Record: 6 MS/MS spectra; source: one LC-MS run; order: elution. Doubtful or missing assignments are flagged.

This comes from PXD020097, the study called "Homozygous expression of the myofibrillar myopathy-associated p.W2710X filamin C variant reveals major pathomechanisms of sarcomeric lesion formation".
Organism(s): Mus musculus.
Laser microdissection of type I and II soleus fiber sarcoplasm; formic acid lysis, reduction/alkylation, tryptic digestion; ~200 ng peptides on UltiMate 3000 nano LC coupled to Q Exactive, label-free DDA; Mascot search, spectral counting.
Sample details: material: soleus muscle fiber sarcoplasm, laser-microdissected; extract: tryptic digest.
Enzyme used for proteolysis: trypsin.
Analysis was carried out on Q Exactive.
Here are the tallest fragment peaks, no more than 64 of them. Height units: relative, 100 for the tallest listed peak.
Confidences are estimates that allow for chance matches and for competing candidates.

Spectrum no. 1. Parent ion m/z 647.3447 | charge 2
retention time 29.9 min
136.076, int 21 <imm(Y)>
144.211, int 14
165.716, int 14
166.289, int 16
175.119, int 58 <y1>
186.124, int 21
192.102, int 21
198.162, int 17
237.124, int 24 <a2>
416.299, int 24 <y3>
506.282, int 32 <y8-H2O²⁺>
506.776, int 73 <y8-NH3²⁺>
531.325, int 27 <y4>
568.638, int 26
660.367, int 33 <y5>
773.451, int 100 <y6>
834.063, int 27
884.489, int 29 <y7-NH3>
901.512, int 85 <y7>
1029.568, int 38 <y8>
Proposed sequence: YTQQLEDLKR
P(correct): 99%
Other possibilities: none close

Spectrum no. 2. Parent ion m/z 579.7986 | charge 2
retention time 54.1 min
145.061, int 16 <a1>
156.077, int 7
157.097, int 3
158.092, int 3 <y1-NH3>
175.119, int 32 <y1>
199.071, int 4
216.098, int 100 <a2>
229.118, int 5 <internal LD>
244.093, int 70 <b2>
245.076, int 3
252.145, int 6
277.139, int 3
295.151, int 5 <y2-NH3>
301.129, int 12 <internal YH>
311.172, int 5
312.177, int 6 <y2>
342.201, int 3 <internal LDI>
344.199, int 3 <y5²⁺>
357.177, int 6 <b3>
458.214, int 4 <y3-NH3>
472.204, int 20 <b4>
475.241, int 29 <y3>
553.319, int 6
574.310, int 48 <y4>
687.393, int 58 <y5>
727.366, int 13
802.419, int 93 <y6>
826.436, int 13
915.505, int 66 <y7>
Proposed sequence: [Carbamidomethyl]-DALDIVYHR
P(correct): 65%
Other possibilities: D[Carbamidomethyl]ALDIVYHR [5%]

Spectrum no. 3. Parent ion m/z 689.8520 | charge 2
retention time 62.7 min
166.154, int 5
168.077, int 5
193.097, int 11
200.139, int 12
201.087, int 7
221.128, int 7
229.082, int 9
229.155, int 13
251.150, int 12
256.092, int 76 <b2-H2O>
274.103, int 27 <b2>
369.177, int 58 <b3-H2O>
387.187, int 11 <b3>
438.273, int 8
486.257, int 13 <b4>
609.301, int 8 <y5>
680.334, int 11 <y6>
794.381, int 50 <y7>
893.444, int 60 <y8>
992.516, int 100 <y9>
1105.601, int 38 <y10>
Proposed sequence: [Carbamidomethyl]-DTIVVNAGETFR
P(correct): 60%
Other possibilities: D[Carbamidomethyl]TIVVNAGETFR [10%]

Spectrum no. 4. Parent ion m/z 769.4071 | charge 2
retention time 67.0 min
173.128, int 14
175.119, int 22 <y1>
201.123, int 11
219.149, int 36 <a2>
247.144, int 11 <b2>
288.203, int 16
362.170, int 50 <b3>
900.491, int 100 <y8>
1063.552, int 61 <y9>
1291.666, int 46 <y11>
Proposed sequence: FVDLYGAQK[Formyl]VVDR
P(correct): 35%
Other possibilities: none close

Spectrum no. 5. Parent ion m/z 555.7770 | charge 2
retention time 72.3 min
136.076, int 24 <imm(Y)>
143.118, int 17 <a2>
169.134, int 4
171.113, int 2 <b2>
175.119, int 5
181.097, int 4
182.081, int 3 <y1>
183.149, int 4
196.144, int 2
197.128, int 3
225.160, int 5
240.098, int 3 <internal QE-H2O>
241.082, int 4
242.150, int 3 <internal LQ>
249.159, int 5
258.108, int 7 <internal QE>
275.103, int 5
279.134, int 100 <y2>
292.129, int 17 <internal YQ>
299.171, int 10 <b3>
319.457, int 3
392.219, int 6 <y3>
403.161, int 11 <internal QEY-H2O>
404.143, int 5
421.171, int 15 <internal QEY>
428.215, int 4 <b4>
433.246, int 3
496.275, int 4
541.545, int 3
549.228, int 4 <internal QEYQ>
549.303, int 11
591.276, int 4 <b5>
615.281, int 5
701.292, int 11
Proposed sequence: GLQEYQLPY
P(correct): 99%
Other possibilities: none close

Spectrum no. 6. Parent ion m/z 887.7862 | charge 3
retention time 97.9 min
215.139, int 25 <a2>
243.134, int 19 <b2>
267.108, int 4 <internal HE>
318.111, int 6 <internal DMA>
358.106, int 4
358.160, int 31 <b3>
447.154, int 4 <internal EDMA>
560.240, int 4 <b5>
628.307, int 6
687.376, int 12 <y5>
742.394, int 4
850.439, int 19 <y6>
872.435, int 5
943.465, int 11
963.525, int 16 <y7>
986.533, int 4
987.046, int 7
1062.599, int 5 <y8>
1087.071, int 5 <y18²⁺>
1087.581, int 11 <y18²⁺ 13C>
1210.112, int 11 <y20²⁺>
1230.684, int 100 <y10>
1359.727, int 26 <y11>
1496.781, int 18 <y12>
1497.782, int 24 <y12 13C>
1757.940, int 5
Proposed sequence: IEDMAMLTFLHEPAVLYNLK[Formyl]ER
P(correct): 90%
Other possibilities: none close